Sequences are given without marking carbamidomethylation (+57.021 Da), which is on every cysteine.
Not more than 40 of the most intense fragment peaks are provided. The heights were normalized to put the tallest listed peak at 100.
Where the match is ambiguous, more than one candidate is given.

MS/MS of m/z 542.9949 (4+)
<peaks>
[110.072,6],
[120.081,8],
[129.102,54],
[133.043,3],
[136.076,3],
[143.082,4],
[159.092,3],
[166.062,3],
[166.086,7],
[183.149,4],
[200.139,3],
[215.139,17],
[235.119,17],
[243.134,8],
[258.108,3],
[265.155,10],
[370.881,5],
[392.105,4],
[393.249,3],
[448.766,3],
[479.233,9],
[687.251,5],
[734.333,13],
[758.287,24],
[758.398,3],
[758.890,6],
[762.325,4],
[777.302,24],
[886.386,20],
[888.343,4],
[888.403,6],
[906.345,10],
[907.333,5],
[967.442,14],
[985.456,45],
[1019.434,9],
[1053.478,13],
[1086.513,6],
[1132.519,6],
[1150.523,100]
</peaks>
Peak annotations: y(1) +F = 166.09 | y(2) +V = 265.16 | y(3) +K = 393.25 | y(8) = 1053.48 | y(9) +P = 1150.52 | b(2) +LE = 243.13 | b(6) = 762.33 | b(9) +AAD = 1019.43 | y(9)-H2O = 1132.52 | b(8)-H2O = 886.39 | a(2) = 215.14 | a(6) = 734.33 | int. AA = 143.08 | int. AK = 200.14 | int. PH = 235.12 | int. AAD = 258.11 | int. CCA = 392.11 | int. PHECY = 687.25 | int. PHECYA = 758.29 | imm H = 110.07 | imm F = 120.08 | imm C(cam) = 133.04 | imm Y = 136.08
Potential peptides:
1. LEKCCAAADPHECYAKVF	0.90
Chemical formula: C93H141N25O29S3 | Backbone bonds with an ion: 7 of 17 | Protein match: Albumin (ALB, P02768) | Measured neutral mass: 2167.950 Da | Stretches of unproven order: L1-E2, K3-A6, A7-D9, H11-A15

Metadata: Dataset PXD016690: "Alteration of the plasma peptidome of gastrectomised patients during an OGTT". The origin of the sample is Homo sapiens. Sample conditions: material: blood plasma; extract: acetonitrile precipitation and HLB solid-phase extraction (peptides). The peptides were analyzed without enzymatic digestion. Mass spectrometer: Q Exactive.